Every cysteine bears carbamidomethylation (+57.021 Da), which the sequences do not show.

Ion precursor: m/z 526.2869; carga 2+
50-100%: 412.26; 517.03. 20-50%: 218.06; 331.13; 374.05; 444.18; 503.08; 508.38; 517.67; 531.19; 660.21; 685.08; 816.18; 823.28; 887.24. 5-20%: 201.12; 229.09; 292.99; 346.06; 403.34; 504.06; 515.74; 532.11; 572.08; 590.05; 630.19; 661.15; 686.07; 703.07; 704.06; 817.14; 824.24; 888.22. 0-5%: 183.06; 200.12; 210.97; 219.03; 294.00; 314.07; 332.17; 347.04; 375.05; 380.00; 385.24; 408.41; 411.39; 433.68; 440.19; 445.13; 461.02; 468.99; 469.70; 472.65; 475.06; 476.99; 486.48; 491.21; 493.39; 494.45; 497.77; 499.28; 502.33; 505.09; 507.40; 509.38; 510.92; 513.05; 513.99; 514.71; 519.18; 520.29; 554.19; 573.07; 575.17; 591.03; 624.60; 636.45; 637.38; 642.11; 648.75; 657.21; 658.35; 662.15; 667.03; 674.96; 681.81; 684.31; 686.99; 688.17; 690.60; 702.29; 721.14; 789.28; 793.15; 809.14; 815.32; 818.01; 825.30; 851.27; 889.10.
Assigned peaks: 210.97 -> b2-H2O | 218.06 -> y2 | 229.09 -> b2 | 314.07 -> y3-NH3 | 331.13 -> y3 | 374.05 -> b3-H2O | 403.34 -> y7-H2O 2+ | 412.26 -> y7 2+ | 444.18 -> y4 | 445.13 -> y4 13C | 503.08 -> b4-H2O | 504.06 -> b4-H2O 13C | 517.03 -> prec-H2O 2+ | 531.19 -> y5 | 532.11 -> y5 13C | 590.05 -> b5-H2O | 591.03 -> b5-H2O 13C | 660.21 -> y6 | 661.15 -> y6 13C | 823.28 -> y7 | 824.24 -> y7 13C | 887.24 -> b8-H2O | 888.22 -> b8-H2O 13C
Candidate peptides:
1) EVYESIIAK [0.99]
Modified residues: none | Bond coverage: 6 of 8 | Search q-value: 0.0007 | From protein: Phosphoribulokinase (KP509_27G016700, A0A8T2RE54) | Protein positions: 391-399 | Observed mass: 1050.559 Da | Residues whose order the peaks leave open: E1-V2, A8-K9

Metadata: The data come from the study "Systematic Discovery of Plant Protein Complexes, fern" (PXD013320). The analysed material came from Ceratopteris richardii. Sample details: run type: fraction series; material: frond extract; extract: native extract, size exclusion chromatography. The digest was prepared with trypsin. The experiment used Orbitrap Fusion as its mass spectrometer. Expect fragment mass errors of up to 0.5 m/z.